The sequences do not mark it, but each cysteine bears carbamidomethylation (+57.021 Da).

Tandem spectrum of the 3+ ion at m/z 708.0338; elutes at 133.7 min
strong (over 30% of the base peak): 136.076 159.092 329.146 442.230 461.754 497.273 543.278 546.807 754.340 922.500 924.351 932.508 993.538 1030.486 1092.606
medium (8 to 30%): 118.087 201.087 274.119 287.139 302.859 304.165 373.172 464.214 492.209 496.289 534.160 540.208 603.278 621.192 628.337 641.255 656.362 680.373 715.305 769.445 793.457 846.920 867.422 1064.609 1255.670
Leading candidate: REPLPSLEAVYLITPS(+79.97)EK (prob. 99%)
Mods: phosphorylation on S16
Chemical formula: C93H153N22O32P
Explained intensity: 64%
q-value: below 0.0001
Source protein: Syntaxin-binding protein 1 (STXBP1, P61764)
Residues: 65-82
Protein's organism: Homo sapiens
Observed mass: 2121.080 Da
Order taken from the database: R1-L4, P5-S6, P15-K18
Ion assignments: 540.208 y4; 641.255 y5; 754.340 y6; 867.422 y7; 1030.486 y8; 496.289 b4; 680.373 b6; 793.457 b7; 922.500 b8; 461.754 b8²⁺; 993.538 b9; 497.273 b9²⁺; 1092.606 b10; 546.807 b10²⁺; 1255.670 b11; 628.337 b11²⁺; 442.230 y4-H3PO4; 543.278 y5-H3PO4; 656.362 y6-H3PO4; 769.445 y7-H3PO4; 932.508 y8-H3PO4; 1064.609 a10; 201.087 internal-EA; 136.076 immonium Y

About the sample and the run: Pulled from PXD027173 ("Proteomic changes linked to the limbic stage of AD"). The sample was sourced from Homo sapiens. Sample conditions: material: brain tissue, entorhinal cortex; clinical group: Alzheimer's disease (Braak stage III-IV); extract: Fe(III)-IMAC phosphopeptide enrichment. The protein sample was treated with trypsin for digestion. Fragmentation: HCD; instrument: Q Exactive HF.